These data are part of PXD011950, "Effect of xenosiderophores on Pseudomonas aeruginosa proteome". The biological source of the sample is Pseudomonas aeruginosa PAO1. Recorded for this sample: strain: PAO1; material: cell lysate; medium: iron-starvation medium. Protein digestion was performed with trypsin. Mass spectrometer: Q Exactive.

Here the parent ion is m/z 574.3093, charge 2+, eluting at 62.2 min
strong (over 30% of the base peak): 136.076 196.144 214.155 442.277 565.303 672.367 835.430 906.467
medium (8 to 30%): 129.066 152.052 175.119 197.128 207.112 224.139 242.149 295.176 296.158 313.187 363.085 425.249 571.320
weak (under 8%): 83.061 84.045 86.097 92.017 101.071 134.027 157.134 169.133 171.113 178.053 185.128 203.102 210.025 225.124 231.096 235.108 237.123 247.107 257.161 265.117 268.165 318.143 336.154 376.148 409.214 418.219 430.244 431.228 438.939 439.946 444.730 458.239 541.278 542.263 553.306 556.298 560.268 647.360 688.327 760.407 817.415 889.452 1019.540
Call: QIAYTEPAVR
Probability correct: 0.99
Modified residues: none | Intensity explained: 81% | Bond coverage: 6 of 9 | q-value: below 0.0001 | From protein: Elongation factor P (efp, Q9HZZ2) | Organism: Pseudomonas aeruginosa | Order taken from the database: Q1-I2, P7-V9
Annotation:
- y1, 175.119
- y4, 442.277
- y5, 571.320
- y6, 672.367
- y7, 835.430
- y7++, 418.219
- y8, 906.467
- b2, 242.149
- b3, 313.187
- y2-NH3, 257.161
- y4-NH3, 425.249
- y5-H2O, 553.306
- y7-H2O, 817.415
- y7-H2O++, 409.214
- y8-H2O++, 444.730
- b2-H2O, 224.139
- b2-NH3, 225.124
- b3-H2O, 295.176
- b3-NH3, 296.158
- b4-H2O, 458.239
- b5-NH3, 560.268
- b6-H2O, 688.327
- a1, 101.071
- a2, 214.155
- parent-H2O++, 565.303
- int. IA-CO, 157.134
- int. AV, 171.113
- int. IA, 185.128
- int. TE-CO, 203.102
- int. AY-CO, 207.112
- int. TE, 231.096
- int. AY, 235.108
- int. YT-CO, 237.123
- int. YT-H2O, 247.107
- int. YT, 265.117
- int. PAV, 268.165
- int. AYT-H2O, 318.143
- int. AYT, 336.154
- immonium E-H2O, 84.045
- immonium L/I, 86.097
- immonium Y, 136.076